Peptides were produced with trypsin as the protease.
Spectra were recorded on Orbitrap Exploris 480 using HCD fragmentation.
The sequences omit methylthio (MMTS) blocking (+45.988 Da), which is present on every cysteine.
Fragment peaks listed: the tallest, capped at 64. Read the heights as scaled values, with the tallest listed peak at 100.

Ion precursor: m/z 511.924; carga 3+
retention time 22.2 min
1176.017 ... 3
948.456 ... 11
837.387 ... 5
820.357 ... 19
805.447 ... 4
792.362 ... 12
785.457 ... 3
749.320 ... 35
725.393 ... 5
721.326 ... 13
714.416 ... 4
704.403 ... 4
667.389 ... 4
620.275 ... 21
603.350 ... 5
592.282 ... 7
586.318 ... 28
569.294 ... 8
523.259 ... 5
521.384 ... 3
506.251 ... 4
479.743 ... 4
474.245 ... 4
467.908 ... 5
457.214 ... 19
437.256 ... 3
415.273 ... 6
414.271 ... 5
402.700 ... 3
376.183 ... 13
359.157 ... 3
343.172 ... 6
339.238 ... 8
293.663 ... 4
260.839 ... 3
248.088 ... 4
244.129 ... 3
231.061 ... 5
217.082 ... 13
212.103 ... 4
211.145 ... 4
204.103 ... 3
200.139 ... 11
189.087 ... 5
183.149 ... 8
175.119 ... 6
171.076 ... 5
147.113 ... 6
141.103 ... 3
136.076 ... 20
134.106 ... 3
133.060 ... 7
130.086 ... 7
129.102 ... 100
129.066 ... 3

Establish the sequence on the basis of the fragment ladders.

The 3+ precursor ion, m/z 511.924, has neutral mass 1532.750 Da.

With water plus a proton (19.018) as the starting point, the y ladder from the C-terminus reads:
y1 133.060: +114.042 = N
y2 248.088: +115.028 = D
y3 376.183: +128.095 = K
y5 586.318: +210.135 = a gap consistent with L/I + P
y6 714.416: +128.098 = K
y7 785.457: +71.041 = A
From: last y ion; to: whole peptide (MH+); difference: 748.30 = residues not identified by this step

b fragments, read from the N-terminus, starting with one proton (1.007):
b? 343.172: +342.165 = a gap consistent with R + W
b? 457.214: +114.042 = possibly N, or G + G
b? 620.275: +163.061 = Y
b? 749.320: +129.045 = E
b? 820.357: +71.037 = A
b? 948.456: +128.099 = K

Result: [gap 342.165][gap 114.042]YEAK[gap 210.135]KDN, incomplete where a mass is shown.

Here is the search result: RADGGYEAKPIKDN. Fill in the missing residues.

The gap of 342.165 is RAD, calculated 342.165.
The gap of 114.042 is GG, calculated 114.043.
The gap of 210.135 is PI, calculated 210.137.
Peptide mass: 1532.758 Da (calculated).

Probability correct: 99%
Annotation: 133.060 (y1), 248.088 (y2), 376.183 (y3), 586.318 (y5), 293.663 (y5²⁺), 714.416 (y6), 785.457 (y7), 343.172 (b3), 457.214 (b5), 620.275 (b6), 749.320 (b7), 820.357 (b8), 948.456 (b9), 523.259 (b10²⁺), 231.061 (y2-NH3), 359.157 (y3-NH3), 569.294 (y5-NH3), 592.282 (a6), 721.326 (a7), 792.362 (a8), 506.251 (prec-NH3³⁺), 183.149 (int(PI-CO)), 200.139 (int(AK)), 211.145 (int(PI)), 244.129 (int(KD)), 339.238 (int(KPI)), 136.076 (imm(Y))